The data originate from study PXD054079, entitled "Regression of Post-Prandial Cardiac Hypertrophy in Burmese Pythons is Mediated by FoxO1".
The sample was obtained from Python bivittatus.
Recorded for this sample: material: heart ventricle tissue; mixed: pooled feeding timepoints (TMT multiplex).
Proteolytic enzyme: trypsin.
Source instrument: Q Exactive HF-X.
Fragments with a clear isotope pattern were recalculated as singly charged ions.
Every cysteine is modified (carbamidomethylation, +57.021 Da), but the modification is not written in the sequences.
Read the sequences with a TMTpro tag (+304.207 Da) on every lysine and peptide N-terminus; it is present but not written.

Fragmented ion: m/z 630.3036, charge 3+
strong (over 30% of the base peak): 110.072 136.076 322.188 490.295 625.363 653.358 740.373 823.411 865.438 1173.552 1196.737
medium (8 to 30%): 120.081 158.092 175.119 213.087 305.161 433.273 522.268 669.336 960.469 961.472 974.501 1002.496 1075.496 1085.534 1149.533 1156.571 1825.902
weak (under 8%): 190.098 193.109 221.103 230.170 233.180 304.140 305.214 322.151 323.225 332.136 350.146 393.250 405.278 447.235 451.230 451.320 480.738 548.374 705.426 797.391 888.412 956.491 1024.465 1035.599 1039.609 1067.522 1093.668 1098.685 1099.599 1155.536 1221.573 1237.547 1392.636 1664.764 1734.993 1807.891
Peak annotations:
175.119,y1
322.188,y2
451.230,y3
522.268,y4
669.336,y5
740.373,y6
1024.465,y8
433.273,b1
490.295,b2
653.358,b3
865.438,b5
1002.496,b6
1149.533,b7
158.092,y1-NH3
305.161,y2-NH3
823.411,y7-CH4SO
960.469,y8-CH4SO
1075.496,y9-CH4SO
1392.636,y12-CH4SO
1085.534,b7-CH4SO
1156.571,b8-CH4SO
405.278,a1
625.363,a3
974.501,a6
213.087,internal-PD
350.146,internal-PDH
110.072,imm(H)
120.081,imm(F)
136.076,imm(Y)
305.214,intact tag
Peptide matches:
1. QGYPDHM[Oxidation]AFAEFR, probability 99%
PTMs: oxidation on M7
Monoisotopic mass: 1887.8899 Da
Mass error: -0.5 ppm
Bonds covered: 11 of 12
Species: Python bivittatus
Order taken from the database: P4-D5